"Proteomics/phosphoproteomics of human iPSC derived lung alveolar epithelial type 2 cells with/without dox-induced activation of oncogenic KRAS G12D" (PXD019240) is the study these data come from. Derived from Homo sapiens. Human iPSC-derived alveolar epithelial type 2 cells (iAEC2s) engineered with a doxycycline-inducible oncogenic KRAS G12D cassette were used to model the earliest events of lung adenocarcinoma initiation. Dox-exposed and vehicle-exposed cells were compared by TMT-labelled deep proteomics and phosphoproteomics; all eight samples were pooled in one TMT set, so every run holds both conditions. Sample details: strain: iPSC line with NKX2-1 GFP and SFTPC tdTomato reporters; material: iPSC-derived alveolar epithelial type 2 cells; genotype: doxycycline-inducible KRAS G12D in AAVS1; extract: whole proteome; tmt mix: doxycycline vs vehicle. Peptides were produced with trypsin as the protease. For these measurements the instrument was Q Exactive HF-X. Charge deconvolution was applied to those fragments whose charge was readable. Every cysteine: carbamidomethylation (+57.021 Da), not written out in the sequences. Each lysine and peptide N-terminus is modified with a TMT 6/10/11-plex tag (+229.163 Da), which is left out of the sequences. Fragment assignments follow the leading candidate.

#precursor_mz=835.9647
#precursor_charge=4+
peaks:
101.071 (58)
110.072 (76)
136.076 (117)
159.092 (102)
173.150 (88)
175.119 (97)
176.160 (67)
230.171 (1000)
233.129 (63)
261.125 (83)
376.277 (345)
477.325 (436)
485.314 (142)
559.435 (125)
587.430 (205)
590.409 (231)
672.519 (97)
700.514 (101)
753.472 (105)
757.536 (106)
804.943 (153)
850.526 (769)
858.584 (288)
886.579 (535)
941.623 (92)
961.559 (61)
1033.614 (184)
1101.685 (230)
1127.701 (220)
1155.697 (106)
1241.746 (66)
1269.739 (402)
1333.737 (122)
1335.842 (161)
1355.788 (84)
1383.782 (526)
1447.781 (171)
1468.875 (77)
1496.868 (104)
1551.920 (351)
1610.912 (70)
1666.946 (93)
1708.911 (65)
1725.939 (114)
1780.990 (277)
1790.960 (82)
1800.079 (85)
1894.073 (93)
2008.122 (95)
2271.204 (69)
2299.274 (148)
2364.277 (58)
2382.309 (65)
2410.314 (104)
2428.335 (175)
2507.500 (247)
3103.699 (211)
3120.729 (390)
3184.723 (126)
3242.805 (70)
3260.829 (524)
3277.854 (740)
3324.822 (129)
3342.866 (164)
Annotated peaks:
| m/z | ion |
|---|---|
| 376.277 | y(1) +K |
| 477.325 | y(2) +T |
| 590.409 | y(3) +I |
| 753.472 | y(4) +Y |
| 850.526 | y(5) +P |
| 1335.842 | y(7) +KQ |
| 1551.920 | y(9) +SE |
| 1666.946 | y(10) +D |
| 1780.990 | y(11) +N |
| 1894.073 | y(12) +L |
| 2008.122 | y(13) +N |
| 587.430 | b(1) +K |
| 700.514 | b(2) +L |
| 757.536 | b(3) +G |
| 886.579 | b(4) +E |
| 1033.614 | b(5) +M[+15.9949] |
| 1333.737 | b(7) +WN |
| 1447.781 | b(8) +N |
| 961.559 | y(6)-NH3 |
| 1155.697 | b(6)-CH4SO |
| 1269.739 | b(7)-CH4SO |
| 1383.782 | b(8)-CH4SO |
| 1496.868 | b(9)-CH4SO |
| 1610.912 | b(10)-CH4SO |
| 1725.939 | b(11)-CH4SO |
| 2299.274 | b(14)-CH4SO |
| 559.435 | a(1) |
| 672.519 | a(2) |
| 858.584 | a(4) |
| 101.071 | imm(Q) |
| 136.076 | imm(Y) |
| 159.092 | imm(W) |
| 230.171 | cleaved tag |
Best candidate: KLGEM[+15.9949]WNNLNDSEKQPYITK (confidence 99%)
PTMs: oxidation on M5 | Calculated monoisotopic mass: 3339.8308 Da | Intensity explained: 61% | From protein: High mobility group protein B3 (HMGB3, O15347) | Residues: 126-145 | Taxon: Homo sapiens | Stretches of unproven order: W6-N7, S12-E13, K14-Q15